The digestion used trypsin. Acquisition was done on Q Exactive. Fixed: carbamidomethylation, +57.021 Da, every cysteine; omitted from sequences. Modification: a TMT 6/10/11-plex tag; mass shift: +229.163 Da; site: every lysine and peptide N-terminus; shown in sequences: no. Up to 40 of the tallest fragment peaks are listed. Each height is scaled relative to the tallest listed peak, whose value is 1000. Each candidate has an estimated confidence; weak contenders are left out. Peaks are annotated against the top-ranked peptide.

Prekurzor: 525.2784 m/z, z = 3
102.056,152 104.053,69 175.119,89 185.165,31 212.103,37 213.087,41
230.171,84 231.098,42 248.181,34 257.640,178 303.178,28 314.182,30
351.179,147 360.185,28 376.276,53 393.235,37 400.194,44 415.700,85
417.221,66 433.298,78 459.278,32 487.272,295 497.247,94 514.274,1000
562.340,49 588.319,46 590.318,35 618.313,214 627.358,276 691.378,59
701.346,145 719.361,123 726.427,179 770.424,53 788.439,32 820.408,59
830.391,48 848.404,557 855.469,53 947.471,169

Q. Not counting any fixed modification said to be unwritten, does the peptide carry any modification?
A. No.

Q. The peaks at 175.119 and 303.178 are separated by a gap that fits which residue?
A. Between the peaks lies a gap of 128.059, matching glutamine (Q), for which the residue mass is 128.059.

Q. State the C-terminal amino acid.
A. It is arginine (R).

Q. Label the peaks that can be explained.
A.
| m/z | ion |
|---|---|
| 175.12 | y_1 +R |
| 303.18 | y_2 +Q |
| 417.22 | y_3 +N |
| 514.27 | y_4 +P |
| 257.64 | y_4(2+) |
| 627.36 | y_5 +L |
| 314.18 | y_5(2+) |
| 726.43 | y_6 +V |
| 855.47 | y_7 +E |
| 487.27 | b_3 +AGE |
| 618.31 | b_4 +M |
| 719.36 | b_5 +T |
| 848.40 | b_6 +E |
| 947.47 | b_7 +V |
| 400.19 | y_3-NH3 |
| 497.25 | y_4-NH3 |
| 701.35 | b_5-H2O |
| 830.39 | b_6-H2O |
| 459.28 | a_3 |
| 590.32 | a_4 |
| 820.41 | a_6 |
| 212.10 | int(PN) |
| 213.09 | int(TE-H2O) |
| 231.10 | int(TE) |
| 102.06 | E immonium |
| 104.05 | M immonium |
| 230.17 | tag ion |

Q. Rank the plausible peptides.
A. AGEMTEVLPNQR
Confidence in the match: confident

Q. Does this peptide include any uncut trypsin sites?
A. Zero.

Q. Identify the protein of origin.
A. SEC14-like protein 2 (Sec14l2, Q99J08), residues 330 to 341.